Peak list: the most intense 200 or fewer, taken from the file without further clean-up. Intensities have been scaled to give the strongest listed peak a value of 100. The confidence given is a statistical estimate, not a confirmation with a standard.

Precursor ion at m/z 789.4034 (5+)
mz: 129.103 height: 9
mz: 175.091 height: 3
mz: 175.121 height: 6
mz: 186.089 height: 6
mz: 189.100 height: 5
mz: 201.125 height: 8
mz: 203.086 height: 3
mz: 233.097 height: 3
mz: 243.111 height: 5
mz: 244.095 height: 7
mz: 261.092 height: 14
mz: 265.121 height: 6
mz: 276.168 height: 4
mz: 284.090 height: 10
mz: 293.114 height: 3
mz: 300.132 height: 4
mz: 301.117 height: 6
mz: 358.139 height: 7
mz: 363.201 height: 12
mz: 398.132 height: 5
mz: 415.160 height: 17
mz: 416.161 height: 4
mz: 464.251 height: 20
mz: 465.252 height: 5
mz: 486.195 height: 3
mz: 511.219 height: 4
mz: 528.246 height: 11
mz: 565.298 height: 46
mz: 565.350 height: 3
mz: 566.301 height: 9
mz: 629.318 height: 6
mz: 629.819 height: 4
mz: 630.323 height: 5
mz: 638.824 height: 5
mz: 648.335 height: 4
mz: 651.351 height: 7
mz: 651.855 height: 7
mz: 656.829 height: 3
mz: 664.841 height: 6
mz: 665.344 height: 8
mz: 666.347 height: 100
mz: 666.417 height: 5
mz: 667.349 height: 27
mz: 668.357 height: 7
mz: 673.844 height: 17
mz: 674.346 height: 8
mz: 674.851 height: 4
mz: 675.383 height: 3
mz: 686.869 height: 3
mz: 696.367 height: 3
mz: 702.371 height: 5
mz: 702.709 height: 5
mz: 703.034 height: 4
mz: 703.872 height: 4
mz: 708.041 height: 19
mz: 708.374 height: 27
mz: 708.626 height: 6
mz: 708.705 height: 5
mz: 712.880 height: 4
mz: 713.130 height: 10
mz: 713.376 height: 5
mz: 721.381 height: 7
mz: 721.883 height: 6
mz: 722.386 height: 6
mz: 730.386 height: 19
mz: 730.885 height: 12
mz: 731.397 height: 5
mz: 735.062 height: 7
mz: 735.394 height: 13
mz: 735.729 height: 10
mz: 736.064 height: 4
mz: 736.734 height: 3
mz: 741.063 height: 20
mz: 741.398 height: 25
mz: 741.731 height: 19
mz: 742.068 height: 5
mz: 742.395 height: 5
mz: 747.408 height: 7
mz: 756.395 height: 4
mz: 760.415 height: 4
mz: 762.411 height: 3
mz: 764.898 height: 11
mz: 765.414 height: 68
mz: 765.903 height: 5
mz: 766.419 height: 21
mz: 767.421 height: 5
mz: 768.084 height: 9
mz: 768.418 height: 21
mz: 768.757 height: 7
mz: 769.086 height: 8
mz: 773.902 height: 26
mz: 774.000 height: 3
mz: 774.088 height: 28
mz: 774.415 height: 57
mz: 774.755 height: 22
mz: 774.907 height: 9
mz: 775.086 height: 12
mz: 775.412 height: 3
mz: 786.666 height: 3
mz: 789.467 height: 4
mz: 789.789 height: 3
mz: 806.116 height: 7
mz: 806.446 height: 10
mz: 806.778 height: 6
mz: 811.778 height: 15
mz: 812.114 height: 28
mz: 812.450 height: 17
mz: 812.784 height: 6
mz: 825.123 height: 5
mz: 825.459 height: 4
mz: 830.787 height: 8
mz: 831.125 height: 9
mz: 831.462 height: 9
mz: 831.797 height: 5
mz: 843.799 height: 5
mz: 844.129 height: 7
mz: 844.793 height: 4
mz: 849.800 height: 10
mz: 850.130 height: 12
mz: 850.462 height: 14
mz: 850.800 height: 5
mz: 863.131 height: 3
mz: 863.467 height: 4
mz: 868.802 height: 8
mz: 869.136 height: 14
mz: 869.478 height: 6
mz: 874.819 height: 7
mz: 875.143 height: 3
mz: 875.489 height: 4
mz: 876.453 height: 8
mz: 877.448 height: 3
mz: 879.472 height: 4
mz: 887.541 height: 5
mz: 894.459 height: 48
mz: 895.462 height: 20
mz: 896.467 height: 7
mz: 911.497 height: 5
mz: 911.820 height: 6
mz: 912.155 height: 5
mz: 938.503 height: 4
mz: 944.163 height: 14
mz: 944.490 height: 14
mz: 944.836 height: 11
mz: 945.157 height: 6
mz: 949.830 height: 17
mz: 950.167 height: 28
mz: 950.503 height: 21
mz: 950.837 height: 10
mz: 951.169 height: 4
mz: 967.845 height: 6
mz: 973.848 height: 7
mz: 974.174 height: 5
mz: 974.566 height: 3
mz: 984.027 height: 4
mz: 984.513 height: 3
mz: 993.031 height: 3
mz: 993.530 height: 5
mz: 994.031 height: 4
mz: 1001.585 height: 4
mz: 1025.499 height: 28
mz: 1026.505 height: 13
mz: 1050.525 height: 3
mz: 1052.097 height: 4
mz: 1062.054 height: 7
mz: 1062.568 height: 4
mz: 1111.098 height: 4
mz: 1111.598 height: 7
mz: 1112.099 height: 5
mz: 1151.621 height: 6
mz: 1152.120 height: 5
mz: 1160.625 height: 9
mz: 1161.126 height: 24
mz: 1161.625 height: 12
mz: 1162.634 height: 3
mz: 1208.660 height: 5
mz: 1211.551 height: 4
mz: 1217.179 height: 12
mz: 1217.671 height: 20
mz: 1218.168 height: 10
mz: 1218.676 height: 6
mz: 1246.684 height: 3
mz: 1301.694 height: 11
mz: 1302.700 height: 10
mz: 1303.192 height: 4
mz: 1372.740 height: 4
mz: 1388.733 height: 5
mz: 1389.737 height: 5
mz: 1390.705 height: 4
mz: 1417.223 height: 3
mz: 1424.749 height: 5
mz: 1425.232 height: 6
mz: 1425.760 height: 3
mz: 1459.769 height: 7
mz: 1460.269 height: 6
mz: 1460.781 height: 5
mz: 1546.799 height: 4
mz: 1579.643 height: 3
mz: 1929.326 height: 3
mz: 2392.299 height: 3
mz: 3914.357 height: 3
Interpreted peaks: internal AM-CO at 175.091, y1 at 175.121, internal GQ at 186.089, internal LS at 201.125, internal AM at 203.086, internal ME-CO at 233.097, internal GGQ at 243.111, internal QD at 244.095, internal ME at 261.092, a2 at 265.121, y2 at 276.168, b2 at 293.114, internal GGGQ at 300.132, internal GQD at 301.117, internal GGQD at 358.139, y3 at 363.201, y4 at 464.251, internal LDHV at 465.252, y5 at 565.298, y5 isotope at 566.301, b11-H2O 2+ at 629.318, b11-H2O 2+ isotope at 629.819, b11-H2O 2+ 2nd isotope at 630.323, y6-H2O at 648.335, b12-H2O 2+ at 664.841, b12-H2O 2+ isotope at 665.344, y6 at 666.347, y6 isotope at 667.349, y6 2nd isotope at 668.357, b12 2+ at 673.844, b12 2+ isotope at 674.346, b12 2+ 2nd isotope at 674.851, internal PILDHV at 675.383, b19 3+ at 708.041, b19 3+ isotope at 708.374, b19 3+ 2nd isotope at 708.705, b13-H2O 2+ at 721.381, b13-H2O 2+ isotope at 721.883, b13-H2O 2+ 2nd isotope at 722.386, b13 2+ at 730.386, b13 2+ isotope at 730.885, b20 3+ at 741.063, b20 3+ isotope at 741.398, b20 3+ 2nd isotope at 741.731, b20 3+ 3rd isotope at 742.068, y7-H2O at 747.408, b14-H2O 2+ at 764.898, y7 at 765.414, y7 isotope at 766.419, y7 2nd isotope at 767.421, b14 2+ at 773.902, b21 3+ at 774.088, b21 3+ isotope at 774.415, b21 3+ 2nd isotope at 774.755, b21 3+ 3rd isotope at 775.086, b22 3+ at 811.778, b22 3+ isotope at 812.114, b22 3+ 2nd isotope at 812.450, b22 3+ 3rd isotope at 812.784, b23 3+ at 830.787, b23 3+ isotope at 831.125, b23 3+ 2nd isotope at 831.462, b23 3+ 3rd isotope at 831.797, b24 3+ at 849.800, b24 3+ isotope at 850.130, b24 3+ 2nd isotope at 850.462, b24 3+ 3rd isotope at 850.800, b25 3+ at 868.802, b25 3+ isotope at 869.136, b25 3+ 2nd isotope at 869.478, y8-H2O at 876.453, y8-H2O isotope at 877.448, y8 at 894.459, y8 isotope at 895.462, y8 2nd isotope at 896.467, b26 3+ at 911.497, b27 3+ at 949.830, b27 3+ isotope at 950.167, b27 3+ 2nd isotope at 950.503, b27 3+ 3rd isotope at 950.837, b18-H2O 2+ at 984.027, b18-NH3 2+ at 984.513, b18 2+ at 993.031, b18 2+ isotope at 993.530, b18 2+ 2nd isotope at 994.031, y9 at 1025.499, y9 isotope at 1026.505, b20 2+ at 1111.098, b20 2+ isotope at 1111.598, b20 2+ 2nd isotope at 1112.099, b21-H2O 2+ at 1151.621, b21-H2O 2+ isotope at 1152.120, b21 2+ at 1160.625, b21 2+ isotope at 1161.126, b21 2+ 2nd isotope at 1161.625, b22-NH3 2+ at 1208.660, y11 at 1211.551, b22 2+ at 1217.179, b22 2+ isotope at 1217.671, b22 2+ 2nd isotope at 1218.168, b22 2+ 3rd isotope at 1218.676, b13 at 1459.769, b13 isotope at 1460.781, b14 at 1546.799
ID: EYKTERPVNSAALSPILDHVVLGGGQDAMEVTTTSTR (confident, 99%)
PTMs: none
Molecular formula: C168H276N48O59S
Mass error: +0.3 ppm
Bonds covered: 23 of 36
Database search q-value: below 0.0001
Organism: Trichoplusia ni
Observed mass: 3941.981 Da
Stretches of unproven order: E1-Y2, K3-A12, P15-D18

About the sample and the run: Material from Trichoplusia ni was analysed. Conditions of this sample: strain: High Five cells; material: purified recombinant human UBR4/KCMF1/CALM1 complex with copurified insect proteins; extract: HisTrap affinity and size-exclusion purification. Digestion protease: trypsin. The spectra come from Orbitrap Exploris 480, and fragmentation was by HCD.